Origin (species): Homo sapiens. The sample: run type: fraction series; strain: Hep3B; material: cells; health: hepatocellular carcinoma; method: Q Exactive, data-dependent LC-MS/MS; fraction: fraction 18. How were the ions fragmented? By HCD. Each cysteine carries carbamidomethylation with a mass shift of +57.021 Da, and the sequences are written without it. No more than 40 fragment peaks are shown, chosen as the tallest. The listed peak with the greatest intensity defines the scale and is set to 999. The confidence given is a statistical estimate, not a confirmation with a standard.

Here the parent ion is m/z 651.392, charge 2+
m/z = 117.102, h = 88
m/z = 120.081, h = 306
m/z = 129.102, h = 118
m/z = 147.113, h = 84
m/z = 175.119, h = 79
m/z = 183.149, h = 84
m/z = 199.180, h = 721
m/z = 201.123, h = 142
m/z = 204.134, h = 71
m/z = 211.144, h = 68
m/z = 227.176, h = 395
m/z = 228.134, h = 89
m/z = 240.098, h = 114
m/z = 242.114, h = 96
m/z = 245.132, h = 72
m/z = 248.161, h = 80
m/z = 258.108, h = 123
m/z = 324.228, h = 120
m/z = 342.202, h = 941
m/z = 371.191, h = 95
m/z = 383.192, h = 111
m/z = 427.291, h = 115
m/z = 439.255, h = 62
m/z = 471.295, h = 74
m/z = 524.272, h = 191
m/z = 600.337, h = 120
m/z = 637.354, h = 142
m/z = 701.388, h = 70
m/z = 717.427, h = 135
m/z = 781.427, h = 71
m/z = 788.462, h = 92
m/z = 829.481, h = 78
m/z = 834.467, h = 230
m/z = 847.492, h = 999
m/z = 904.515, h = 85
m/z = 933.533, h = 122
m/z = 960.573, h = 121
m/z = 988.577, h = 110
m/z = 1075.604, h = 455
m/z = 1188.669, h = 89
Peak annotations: 147.11 (y1+), 248.16 (y2+), 524.27 (y4+), 637.35 (y5+), 847.49 (y7+), 960.57 (y8+), 1075.60 (y9+), 227.18 (b2+), 342.20 (b3+), 129.10 (y1-H2O+), 829.48 (y7-H2O+), 199.18 (a2+), 183.15 (IP-CO internal), 211.14 (IP internal), 324.23 (IPL internal), 439.26 (LDIP internal), 471.30 (PLLF internal), 600.34 (PLLFE internal), 701.39 (PLLFET internal), 120.08 (imm F)
Candidates, best first:
  ILDIPLLFETK (0.99)
Modified residues: none; Molecular formula: C63H104N12O17; Bond coverage: 7 of 10; Protein's organism: Homo sapiens